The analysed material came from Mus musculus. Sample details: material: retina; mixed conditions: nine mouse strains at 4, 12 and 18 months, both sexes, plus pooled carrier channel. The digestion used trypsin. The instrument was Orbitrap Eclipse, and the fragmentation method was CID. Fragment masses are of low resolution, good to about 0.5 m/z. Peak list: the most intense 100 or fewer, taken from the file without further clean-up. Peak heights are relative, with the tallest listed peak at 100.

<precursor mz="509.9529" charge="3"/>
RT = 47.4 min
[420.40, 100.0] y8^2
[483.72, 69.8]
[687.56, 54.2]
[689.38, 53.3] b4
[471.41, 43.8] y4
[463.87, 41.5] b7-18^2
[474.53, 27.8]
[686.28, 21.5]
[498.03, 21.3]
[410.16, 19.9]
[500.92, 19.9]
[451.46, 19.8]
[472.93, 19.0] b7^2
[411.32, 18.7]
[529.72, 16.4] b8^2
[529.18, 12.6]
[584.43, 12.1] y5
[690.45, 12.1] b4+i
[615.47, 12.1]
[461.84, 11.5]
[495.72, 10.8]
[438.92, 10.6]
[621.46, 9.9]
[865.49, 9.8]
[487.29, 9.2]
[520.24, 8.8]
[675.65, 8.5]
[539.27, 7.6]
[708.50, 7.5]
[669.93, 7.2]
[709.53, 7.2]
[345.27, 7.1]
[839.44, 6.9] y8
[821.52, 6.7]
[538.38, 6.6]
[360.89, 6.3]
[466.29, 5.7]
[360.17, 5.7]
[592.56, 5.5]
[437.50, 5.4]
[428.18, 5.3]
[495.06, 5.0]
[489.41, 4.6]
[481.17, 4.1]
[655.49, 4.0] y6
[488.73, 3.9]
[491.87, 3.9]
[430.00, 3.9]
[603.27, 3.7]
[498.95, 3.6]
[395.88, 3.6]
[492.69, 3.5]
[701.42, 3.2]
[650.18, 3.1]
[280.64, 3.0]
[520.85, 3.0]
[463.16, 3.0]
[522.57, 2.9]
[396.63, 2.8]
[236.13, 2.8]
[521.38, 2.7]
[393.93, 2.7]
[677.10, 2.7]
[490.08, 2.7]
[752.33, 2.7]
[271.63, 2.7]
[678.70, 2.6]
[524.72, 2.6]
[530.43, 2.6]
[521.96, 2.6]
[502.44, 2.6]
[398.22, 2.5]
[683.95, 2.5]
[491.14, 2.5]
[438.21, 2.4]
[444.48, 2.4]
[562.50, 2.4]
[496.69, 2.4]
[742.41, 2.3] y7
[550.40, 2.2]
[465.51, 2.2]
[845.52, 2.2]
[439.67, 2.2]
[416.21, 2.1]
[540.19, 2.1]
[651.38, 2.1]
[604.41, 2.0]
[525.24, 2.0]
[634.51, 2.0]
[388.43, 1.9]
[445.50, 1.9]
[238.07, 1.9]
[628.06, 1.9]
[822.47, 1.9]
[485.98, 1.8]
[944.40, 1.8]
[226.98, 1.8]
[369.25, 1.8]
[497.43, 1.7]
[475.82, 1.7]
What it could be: {"[TMTpro]-ASPEPSALPAQR": "confident"}
Mods: a TMTpro tag on the N-terminus
Calculated mass: 1526.8377 Da
Precursor mass error: -0.6 ppm
Bonds covered: 5 of 11
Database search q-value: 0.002
Protein match: Membrane-associated phosphatidylinositol transfer protein 1 (Pitpnm1, O35954)
Species: Mus musculus
Stretches of unproven order: A1-E4, P9-R12